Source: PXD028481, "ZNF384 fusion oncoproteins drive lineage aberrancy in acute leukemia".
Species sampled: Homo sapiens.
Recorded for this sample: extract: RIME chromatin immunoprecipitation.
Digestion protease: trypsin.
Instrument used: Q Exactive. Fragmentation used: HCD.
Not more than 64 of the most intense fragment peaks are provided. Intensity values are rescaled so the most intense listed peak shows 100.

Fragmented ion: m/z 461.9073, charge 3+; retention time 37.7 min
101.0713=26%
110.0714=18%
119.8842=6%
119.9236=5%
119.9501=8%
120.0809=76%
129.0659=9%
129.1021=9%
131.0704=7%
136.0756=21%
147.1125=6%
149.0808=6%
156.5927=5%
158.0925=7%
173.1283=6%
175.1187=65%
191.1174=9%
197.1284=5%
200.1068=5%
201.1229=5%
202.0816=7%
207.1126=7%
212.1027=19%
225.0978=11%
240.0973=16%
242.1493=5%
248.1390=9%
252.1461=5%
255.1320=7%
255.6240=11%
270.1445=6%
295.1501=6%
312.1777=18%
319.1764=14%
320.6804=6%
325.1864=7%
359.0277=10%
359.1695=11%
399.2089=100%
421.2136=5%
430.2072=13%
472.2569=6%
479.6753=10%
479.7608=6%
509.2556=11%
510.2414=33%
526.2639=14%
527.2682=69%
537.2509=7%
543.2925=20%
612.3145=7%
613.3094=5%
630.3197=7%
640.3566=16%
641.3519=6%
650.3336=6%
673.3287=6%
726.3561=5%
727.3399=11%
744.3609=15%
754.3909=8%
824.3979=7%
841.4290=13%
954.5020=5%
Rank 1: AFT[Dehydrated]QLSNLQSHR
Certainty: 0.85
Not ruled out: n/a
Precursor error: -3.9 ppm | Protein match: Zinc finger protein 384 (ZNF384, Q8TF68) | Position in protein: 383-394 | Organism: Homo sapiens | Observed mass: 1382.700 Da | Order not shown by the fragments: A1-Q4
Interpreted peaks:
ion	m/z
y1	175.1187
y2	312.1777
y2^2	156.5927
y3	399.2089
y3^2	200.1068
y4	527.2682
y5	640.3566
y5^2	320.6804
y6	754.3909
y7	841.4290
y7^2	421.2136
y8	954.5020
b4	430.2072
b5	543.2925
b6	630.3197
b7	744.3609
y1-17	158.0925
y2-17	295.1501
y4-18	509.2556
y4-17	510.2414
y4-18^2	255.1320
y4-17^2	255.6240
y7-17	824.3979
b5-17	526.2639
b6-18	612.3145
b6-17	613.3094
b7-18	726.3561
b7-17	727.3399
a2	191.1174
int LS-28	173.1283
int LS	201.1229
int SN	202.0816
int T[Dehydrated]Q	212.1027
int SH	225.0978
int QL	242.1493
int T[Dehydrated]QL	325.1864
int FT[Dehydrated]Q	359.1695
int FT[Dehydrated]QL	472.2569
immonium Q	101.0713
immonium H	110.0714
immonium F	120.0809